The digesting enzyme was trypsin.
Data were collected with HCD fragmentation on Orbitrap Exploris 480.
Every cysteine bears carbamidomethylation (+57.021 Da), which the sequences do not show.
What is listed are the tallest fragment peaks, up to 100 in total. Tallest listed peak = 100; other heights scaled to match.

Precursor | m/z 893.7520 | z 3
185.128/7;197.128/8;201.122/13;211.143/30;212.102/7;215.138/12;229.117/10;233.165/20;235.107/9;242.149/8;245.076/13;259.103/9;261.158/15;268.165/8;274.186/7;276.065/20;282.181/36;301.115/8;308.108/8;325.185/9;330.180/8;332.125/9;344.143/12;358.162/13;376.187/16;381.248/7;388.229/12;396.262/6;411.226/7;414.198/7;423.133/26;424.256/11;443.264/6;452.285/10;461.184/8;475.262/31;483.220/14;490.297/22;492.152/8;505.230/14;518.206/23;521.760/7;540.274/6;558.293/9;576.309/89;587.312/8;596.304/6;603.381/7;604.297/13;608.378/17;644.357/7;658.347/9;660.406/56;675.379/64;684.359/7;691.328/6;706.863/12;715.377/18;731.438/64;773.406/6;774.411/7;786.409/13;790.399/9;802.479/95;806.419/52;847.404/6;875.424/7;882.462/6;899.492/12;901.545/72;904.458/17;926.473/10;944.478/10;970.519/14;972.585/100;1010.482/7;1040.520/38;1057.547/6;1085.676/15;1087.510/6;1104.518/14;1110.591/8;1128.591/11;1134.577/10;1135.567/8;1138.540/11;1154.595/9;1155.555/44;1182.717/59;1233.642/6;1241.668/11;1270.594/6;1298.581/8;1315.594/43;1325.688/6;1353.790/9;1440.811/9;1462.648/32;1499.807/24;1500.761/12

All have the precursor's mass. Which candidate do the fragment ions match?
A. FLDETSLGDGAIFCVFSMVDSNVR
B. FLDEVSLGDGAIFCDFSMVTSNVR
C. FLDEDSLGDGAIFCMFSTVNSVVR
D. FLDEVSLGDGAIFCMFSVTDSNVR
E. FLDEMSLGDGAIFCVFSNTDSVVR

B
Matched b and y ion counts: 6 for A, 15 for B, 4 for C, 13 for D and 5 for E.

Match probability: 0.99
Ion assignments: 576.309 y(5); 675.379 y(6); 806.419 y(7); 1155.555 y(10); 1040.520 y(9); 1462.648 y(12); 475.262 y(4); 423.133 int FCD; 233.165 a(2); 376.187 b(3); 261.158 b(2); 1104.518 b(11); 505.230 b(4); 358.162 int LDE; 604.297 b(5); 786.409 b(7)-H2O; 344.143 int DEV; 388.229 y(3); 658.347 y(6)-NH3; 558.293 y(5)-H2O; 242.149 int GAI; 301.115 int GDGA; 274.186 y(2); 691.328 b(6)